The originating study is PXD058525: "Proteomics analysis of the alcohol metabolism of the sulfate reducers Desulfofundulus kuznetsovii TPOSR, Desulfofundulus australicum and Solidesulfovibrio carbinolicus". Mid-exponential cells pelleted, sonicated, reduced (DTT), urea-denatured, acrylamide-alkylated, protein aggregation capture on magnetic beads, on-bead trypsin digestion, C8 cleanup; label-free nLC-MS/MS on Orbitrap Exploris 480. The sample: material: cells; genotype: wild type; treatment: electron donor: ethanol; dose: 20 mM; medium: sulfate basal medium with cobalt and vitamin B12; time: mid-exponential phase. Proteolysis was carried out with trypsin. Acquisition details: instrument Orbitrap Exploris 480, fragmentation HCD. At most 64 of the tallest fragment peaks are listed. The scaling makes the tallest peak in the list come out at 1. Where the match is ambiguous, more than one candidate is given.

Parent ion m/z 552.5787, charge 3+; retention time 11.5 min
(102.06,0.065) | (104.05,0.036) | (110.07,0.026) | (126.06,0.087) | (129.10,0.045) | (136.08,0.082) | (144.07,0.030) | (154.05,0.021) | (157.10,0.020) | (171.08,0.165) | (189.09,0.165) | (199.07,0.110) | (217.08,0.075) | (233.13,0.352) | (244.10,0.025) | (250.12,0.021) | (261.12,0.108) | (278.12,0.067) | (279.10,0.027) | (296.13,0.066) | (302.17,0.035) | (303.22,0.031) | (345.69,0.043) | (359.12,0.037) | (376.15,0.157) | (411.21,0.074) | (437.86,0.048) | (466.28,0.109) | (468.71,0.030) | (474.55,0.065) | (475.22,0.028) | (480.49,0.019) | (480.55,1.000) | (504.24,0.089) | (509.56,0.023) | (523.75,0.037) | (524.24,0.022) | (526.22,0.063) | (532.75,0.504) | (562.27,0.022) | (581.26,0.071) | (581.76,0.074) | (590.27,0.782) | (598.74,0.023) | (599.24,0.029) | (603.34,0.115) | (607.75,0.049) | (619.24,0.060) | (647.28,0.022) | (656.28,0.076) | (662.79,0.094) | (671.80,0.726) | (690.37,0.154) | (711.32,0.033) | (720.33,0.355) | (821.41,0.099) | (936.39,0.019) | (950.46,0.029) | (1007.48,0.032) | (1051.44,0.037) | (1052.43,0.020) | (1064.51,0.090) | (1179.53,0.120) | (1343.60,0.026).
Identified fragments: 303.22 = y2 +RK, 466.28 = y3 +Y, 603.34 = y4 +H, 302.17 = y4 2+, 690.37 = y5 +S, 345.69 = y5 2+, 821.41 = y6 +M, 411.21 = y6 2+, 950.46 = y7 +E, 1007.48 = y8 +G, 504.24 = y8 2+, 1064.51 = y9 +G, 532.75 = y9 2+, 1179.53 = y10 +D, 590.27 = y10 2+, 671.80 = y11 2+ +Y, 720.33 = y12 2+ +P, 480.55 = y12 3+, 509.56 = y13 3+ +S, 217.08 = b2 +ES, 129.10 = y1-H2O, 523.75 = y9-H2O 2+, 524.24 = y9-NH3 2+, 581.26 = y10-H2O 2+, 581.76 = y10-NH3 2+, 662.79 = y11-H2O 2+, 711.32 = y12-H2O 2+, 199.07 = b2-H2O, 296.13 = b3-H2O, 102.06 = a1, 189.09 = a2, 233.13 = int. PY-CO, 244.10 = int. GGE, 261.12 = int. PY, 279.10 = int. YD, 359.12 = int. DGGE, 376.15 = int. PYD, 619.24 = int. PYDGGE, 104.05 = immonium M, 110.07 = immonium H, 136.08 = immonium Y
Peptide call: ESPYDGGEMSHYRK
Posterior probability: 99%
Modifications: none
Molecular formula: C70H102N20O25S
Monoisotopic mass: 1654.7046 Da
Error: +5.9 ppm
Intensity explained: 86%
Bonds covered: 12 of 13
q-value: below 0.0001
Precursor neutral mass: 1654.714 Da
Order taken from the database: R13-K14